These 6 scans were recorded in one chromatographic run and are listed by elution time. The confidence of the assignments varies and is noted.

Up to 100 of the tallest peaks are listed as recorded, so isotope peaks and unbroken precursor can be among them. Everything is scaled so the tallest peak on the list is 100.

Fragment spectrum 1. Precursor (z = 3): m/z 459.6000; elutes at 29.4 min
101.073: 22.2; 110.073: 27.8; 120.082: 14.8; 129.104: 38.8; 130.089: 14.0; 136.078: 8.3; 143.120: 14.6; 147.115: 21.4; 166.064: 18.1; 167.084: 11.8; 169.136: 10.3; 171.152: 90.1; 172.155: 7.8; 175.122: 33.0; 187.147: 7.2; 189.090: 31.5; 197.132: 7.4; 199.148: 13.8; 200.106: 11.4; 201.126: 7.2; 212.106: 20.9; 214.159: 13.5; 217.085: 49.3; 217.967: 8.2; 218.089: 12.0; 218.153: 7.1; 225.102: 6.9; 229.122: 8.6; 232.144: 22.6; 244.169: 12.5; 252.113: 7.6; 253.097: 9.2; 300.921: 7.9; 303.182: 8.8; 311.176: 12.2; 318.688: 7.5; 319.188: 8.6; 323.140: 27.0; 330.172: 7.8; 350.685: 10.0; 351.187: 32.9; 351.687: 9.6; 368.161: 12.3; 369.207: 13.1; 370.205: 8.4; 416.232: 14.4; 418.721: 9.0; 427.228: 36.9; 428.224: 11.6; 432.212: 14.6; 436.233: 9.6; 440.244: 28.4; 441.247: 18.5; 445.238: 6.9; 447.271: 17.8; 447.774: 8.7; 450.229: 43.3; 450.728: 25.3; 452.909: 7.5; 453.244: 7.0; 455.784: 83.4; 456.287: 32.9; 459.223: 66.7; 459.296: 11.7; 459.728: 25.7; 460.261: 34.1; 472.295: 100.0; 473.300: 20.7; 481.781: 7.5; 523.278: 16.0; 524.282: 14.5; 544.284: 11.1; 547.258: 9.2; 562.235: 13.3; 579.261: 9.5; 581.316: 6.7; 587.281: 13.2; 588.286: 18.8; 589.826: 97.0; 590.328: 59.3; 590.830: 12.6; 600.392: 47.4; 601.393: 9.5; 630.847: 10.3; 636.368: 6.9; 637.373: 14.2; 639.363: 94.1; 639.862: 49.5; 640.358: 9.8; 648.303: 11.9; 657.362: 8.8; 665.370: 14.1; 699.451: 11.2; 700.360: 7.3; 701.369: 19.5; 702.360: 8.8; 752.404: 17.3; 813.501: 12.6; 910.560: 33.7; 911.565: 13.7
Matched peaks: 171.152 (a(2)), 172.155 (a(2) 13C), 175.122 (y(1)), 199.148 (b(2)), 311.176 (PNV internal), 368.161 (VNGN(-nh3) internal), 447.271 (y(8)-NH3++), 447.774 (y(8)-NH3++ 13C), 455.784 (y(8)++), 456.287 (y(8)++ 13C), 472.295 (y(4)), 473.300 (y(4) 13C), 547.258 (b(6)-NH3), 581.316 (y(11)-NH3++), 589.826 (y(11)++), 590.328 (y(11)++ 13C), 590.830 (y(11)++ 13C2), 600.392 (y(5)), 601.393 (y(5) 13C), 630.847 (y(12)-NH3++), 639.363 (y(12)++), 639.862 (y(12)++ 13C), 640.358 (y(12)++ 13C2), 813.501 (y(7)), 910.560 (y(8)), 911.565 (y(8) 13C)
Proposed sequence: VVNGN(-nh3)PNVKPVTR
Conf.: unlikely, 35%
Runners-up: VVN(-nh3)GNPNVKPVTR - unlikely, 35%
The fragments leave the site open.

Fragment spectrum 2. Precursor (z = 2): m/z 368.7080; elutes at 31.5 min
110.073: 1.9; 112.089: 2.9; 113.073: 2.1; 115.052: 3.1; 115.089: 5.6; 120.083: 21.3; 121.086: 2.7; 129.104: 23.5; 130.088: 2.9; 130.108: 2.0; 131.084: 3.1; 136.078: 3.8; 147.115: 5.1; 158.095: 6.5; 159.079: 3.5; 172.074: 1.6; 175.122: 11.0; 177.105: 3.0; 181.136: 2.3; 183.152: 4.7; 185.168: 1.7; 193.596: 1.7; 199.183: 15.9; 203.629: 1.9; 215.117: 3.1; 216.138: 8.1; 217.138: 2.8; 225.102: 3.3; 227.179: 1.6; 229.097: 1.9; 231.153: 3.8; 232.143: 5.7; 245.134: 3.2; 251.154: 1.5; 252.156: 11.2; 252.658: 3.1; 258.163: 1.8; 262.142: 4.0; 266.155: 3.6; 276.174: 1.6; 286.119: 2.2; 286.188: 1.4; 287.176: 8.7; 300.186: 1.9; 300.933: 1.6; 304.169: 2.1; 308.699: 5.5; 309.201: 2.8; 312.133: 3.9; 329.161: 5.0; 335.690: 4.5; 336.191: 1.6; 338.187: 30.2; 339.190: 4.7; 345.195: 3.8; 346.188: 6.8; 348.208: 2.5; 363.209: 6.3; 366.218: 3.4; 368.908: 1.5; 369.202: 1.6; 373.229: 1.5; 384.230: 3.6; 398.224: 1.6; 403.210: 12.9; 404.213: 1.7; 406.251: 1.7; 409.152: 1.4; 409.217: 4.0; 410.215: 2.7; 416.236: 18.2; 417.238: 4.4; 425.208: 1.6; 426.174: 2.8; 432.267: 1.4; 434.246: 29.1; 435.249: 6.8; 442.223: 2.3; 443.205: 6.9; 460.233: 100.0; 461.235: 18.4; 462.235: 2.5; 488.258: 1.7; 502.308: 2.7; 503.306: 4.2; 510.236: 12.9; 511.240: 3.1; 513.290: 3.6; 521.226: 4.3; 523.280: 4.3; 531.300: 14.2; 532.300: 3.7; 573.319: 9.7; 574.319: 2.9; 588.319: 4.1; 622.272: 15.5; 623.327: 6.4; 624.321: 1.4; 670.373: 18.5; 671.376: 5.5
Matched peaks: 112.089 (R-NH3 immonium), 115.052 (b(2)), 120.083 (F immonium), 121.086 (F immonium 13C), 129.104 (y(1)-H2O), 130.088 (y(1)-NH3), 130.108 (y(1)-H2O 13C), 147.115 (y(1)), 229.097 (b(3)), 276.174 (y(2)-H2O), 286.119 (b(4)), 442.223 (b(5))
Proposed sequence: GGNGRFK via the M+1 peak
Conf.: possible, 60%

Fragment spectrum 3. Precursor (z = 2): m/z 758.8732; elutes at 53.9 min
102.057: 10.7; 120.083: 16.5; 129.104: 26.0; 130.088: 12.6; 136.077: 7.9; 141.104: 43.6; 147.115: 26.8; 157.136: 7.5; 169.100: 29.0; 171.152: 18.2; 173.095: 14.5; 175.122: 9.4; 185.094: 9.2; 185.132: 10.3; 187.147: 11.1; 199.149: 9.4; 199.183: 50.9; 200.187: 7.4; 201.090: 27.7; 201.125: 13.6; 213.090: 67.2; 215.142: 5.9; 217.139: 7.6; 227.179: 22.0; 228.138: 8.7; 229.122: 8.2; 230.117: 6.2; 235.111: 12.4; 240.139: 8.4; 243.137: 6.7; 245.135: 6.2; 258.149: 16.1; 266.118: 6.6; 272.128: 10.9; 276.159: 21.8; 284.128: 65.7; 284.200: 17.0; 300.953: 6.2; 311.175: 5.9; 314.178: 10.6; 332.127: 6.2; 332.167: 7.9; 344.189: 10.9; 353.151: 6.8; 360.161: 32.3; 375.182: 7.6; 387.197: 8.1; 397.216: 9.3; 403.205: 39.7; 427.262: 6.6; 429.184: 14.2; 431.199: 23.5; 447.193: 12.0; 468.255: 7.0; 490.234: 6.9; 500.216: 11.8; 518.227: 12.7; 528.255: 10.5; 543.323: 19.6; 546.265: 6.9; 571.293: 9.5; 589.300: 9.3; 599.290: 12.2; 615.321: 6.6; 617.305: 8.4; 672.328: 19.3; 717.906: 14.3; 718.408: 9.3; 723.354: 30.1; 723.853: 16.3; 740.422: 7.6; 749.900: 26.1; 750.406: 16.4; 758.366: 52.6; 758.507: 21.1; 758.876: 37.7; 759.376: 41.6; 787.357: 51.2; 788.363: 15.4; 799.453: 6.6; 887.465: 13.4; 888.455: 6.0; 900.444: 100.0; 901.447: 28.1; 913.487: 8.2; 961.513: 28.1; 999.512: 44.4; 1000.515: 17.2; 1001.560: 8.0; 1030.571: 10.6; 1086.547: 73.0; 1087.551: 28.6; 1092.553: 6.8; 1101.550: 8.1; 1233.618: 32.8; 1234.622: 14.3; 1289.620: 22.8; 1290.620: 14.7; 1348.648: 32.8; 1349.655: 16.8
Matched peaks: 102.057 (E immonium), 120.083 (F immonium), 129.104 (y(1)-H2O), 130.088 (y(1)-NH3), 141.104 (a(2)), 147.115 (y(1)), 169.100 (b(2)), 185.094 (PD-CO internal), 201.125 (LD-CO internal), 213.090 (PD internal), 215.142 (LE-CO internal), 229.122 (LD internal), 235.111 (FS internal), 243.137 (LE internal), 258.149 (y(2)-H2O), 266.118 (b(3)-H2O), 276.159 (y(2)), 284.128 (b(3)), 360.161 (PDF internal), 387.197 (y(3)-H2O), 403.205 (a(4)), 431.199 (b(4)), 447.193 (PDFS internal), 490.234 (a(5)), 500.216 (b(5)-H2O), 518.227 (b(5)), 546.265 (PDFSV internal), 599.290 (b(6)-H2O), 617.305 (b(6)), 672.328 (y(6)), 723.354 (y(13)++), 723.853 (y(13)++ 13C), 758.876 (precursor++), 759.376 (precursor++ 13C), 787.357 (y(7)), 788.363 (y(7) 13C), 900.444 (y(8)), 901.447 (y(8) 13C), 999.512 (y(9)), 1000.515 (y(9) 13C), 1086.547 (y(10)), 1087.551 (y(10) 13C), 1233.618 (y(11)), 1234.622 (y(11) 13C), 1348.648 (y(12)), 1349.655 (y(12) 13C)
Proposed sequence: APDFSVLDN(-nh3)GLEEK
Conf.: likely, 70%

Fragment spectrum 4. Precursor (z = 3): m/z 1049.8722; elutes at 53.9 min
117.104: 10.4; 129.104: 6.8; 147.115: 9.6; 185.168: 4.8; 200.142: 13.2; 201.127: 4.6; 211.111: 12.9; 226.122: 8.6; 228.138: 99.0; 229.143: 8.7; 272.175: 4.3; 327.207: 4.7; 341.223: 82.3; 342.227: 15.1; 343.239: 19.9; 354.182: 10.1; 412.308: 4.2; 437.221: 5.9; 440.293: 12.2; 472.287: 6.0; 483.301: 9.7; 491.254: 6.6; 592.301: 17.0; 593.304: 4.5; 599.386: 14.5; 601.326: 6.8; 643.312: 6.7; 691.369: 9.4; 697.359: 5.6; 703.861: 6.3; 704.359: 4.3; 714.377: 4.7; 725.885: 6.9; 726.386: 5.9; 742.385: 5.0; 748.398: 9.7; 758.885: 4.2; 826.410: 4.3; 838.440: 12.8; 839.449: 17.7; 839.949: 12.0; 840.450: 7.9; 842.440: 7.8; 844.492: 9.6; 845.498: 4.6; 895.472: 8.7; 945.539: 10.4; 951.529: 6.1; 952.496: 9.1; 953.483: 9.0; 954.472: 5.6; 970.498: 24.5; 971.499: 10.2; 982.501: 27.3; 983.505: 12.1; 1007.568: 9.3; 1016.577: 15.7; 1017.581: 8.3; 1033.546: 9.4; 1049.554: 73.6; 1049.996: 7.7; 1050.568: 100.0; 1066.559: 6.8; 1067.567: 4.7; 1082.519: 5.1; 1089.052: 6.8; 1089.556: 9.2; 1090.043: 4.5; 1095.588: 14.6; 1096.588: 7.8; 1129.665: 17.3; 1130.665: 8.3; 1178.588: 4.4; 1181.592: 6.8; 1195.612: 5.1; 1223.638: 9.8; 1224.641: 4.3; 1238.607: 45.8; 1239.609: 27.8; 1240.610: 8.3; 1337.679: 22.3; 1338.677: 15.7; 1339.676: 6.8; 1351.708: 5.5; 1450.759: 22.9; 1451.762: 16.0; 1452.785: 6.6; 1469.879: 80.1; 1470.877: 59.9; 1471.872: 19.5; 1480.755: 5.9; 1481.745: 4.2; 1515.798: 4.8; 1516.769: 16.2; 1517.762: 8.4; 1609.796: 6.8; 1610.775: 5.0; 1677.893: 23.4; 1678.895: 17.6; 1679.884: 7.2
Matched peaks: 129.104 (y(1)-H2O), 147.115 (y(1)), 201.127 (a(2)), 211.111 (b(2)-H2O), 343.239 (y(3)), 354.182 (QQP internal), 472.287 (y(4)), 601.326 (y(5)), 697.359 (PQQTLE internal), 703.861 (b(12)-H2O++), 704.359 (b(12)-H2O++ 13C), 714.377 (b(6)), 748.398 (y(6)), 842.440 (b(7)), 895.472 (y(7)), 970.498 (b(8)), 971.499 (b(8) 13C), 982.501 (y(8)), 983.505 (y(8) 13C), 1089.052 (y(18)++), 1089.556 (y(18)++ 13C), 1095.588 (y(9)), 1096.588 (y(9) 13C), 1178.588 (b(10)-NH3), 1195.612 (b(10)), 1223.638 (y(10)), 1224.641 (y(10) 13C), 1351.708 (y(11)), 1480.755 (y(12)), 1481.745 (y(12) 13C), 1609.796 (y(13))
Proposed sequence: EVVKEEQQPQQTLEEQQLSFFEEPVK via the M+1 peak
Conf.: confident, 99%
Calculated mass: 3145.5455 Da; Cleavages seen: 16 of 25; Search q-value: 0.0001

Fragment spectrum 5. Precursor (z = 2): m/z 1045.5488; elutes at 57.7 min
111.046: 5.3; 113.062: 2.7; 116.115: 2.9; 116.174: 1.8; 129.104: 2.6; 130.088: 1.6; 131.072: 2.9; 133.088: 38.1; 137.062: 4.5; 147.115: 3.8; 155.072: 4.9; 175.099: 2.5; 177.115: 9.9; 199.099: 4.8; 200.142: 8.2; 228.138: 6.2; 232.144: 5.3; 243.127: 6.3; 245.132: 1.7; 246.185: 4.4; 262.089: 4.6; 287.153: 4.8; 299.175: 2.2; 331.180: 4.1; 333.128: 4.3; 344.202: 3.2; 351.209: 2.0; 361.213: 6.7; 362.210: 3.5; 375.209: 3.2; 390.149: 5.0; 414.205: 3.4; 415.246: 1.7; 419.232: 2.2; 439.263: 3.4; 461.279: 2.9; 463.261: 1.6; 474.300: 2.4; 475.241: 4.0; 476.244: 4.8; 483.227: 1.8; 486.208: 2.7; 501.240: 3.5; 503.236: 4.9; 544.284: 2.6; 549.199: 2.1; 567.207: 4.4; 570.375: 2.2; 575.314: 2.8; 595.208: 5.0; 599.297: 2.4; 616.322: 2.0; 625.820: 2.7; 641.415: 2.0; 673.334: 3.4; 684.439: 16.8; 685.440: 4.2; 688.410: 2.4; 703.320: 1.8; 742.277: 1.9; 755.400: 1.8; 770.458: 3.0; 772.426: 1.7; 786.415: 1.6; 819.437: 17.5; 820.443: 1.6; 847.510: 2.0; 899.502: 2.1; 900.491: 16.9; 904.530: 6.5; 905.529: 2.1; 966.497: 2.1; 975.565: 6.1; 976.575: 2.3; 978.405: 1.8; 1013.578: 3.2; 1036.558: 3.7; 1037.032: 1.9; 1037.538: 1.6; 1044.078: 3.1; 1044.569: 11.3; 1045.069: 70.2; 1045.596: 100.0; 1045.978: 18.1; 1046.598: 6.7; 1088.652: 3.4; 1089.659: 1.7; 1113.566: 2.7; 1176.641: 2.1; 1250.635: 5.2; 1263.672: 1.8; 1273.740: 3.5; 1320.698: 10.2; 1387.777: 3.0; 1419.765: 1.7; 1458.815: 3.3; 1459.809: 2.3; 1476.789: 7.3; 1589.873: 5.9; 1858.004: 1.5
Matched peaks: 129.104 (y(1)-H2O), 130.088 (y(1)-NH3), 147.115 (y(1)), 200.142 (a(2)), 228.138 (b(2)), 246.185 (y(2)), 299.175 (b(3)), 361.213 (y(3)), 414.205 (b(4)), 439.263 (PLID internal), 474.300 (y(4)), 483.227 (b(5)-H2O), 501.240 (b(5)), 684.439 (y(6)), 685.440 (y(6) 13C), 703.320 (b(7)), 847.510 (y(7)), 904.530 (y(8)), 905.529 (y(8) 13C), 975.565 (y(9)), 976.575 (y(9) 13C), 1037.032 (precursor-NH3++), 1037.538 (precursor-NH3++ 13C), 1088.652 (y(10)), 1089.659 (y(10) 13C), 1273.740 (y(12)), 1387.777 (y(13)), 1458.815 (y(14)), 1459.809 (y(14) 13C), 1589.873 (y(15))
Proposed sequence: (cam)-GLADSMANGQLAGYPLIDVK
Conf.: likely, 65%

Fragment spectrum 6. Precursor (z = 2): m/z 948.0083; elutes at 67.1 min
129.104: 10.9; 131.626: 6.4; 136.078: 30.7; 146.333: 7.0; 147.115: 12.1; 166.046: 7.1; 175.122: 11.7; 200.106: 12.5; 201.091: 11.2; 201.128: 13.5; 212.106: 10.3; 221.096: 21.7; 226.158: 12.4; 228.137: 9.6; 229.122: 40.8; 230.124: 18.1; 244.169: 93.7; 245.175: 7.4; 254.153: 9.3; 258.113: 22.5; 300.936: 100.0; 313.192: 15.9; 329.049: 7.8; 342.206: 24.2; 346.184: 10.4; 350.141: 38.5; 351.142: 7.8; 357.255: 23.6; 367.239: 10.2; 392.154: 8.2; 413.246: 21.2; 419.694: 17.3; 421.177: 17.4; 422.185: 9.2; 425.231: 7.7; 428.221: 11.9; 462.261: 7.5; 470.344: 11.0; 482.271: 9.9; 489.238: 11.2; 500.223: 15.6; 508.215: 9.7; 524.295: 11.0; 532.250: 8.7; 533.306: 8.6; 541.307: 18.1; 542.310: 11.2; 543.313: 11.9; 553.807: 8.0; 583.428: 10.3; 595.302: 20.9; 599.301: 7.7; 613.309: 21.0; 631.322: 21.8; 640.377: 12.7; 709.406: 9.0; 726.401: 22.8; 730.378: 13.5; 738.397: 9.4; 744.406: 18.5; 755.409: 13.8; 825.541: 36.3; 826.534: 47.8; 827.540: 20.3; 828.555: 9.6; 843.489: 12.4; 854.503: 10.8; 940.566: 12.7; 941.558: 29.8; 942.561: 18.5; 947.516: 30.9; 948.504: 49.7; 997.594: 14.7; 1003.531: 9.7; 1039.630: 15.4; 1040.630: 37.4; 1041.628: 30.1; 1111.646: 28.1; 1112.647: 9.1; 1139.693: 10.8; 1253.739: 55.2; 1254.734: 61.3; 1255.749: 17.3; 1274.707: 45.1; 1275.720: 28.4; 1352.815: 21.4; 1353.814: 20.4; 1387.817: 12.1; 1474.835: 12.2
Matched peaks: 129.104 (y(1)-H2O), 136.078 (Y immonium), 147.115 (y(1)), 221.096 (b(2)), 226.158 (y(2)-H2O), 244.169 (y(2)), 245.175 (y(2) 13C), 258.113 (GEA internal), 342.206 (LDI internal), 350.141 (b(3)), 351.142 (b(3) 13C), 357.255 (y(3)), 413.246 (ALDI internal), 421.177 (b(4)), 422.185 (b(4) 13C), 470.344 (y(4)), 508.215 (b(5)), 583.428 (y(5)), 997.594 (y(9)), 1111.646 (y(10)), 1112.647 (y(10) 13C), 1274.707 (y(11)), 1275.720 (y(11) 13C), 1387.817 (y(12)), 1474.835 (y(13))
Proposed sequence: YGEASLYNDALDILLPK
Conf.: confident, 99%
Calculated mass: 1893.9724 Da; Cleavages seen: 12 of 16; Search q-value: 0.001

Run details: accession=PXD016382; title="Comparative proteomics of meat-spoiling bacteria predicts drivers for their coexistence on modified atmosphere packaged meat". Conditions of this sample: material: bacterial cells; medium: meat simulation medium; time: exponential growth phase. The proteins were cleaved with trypsin. Fragmentation by HCD; spectra measured on Q Exactive HF-X.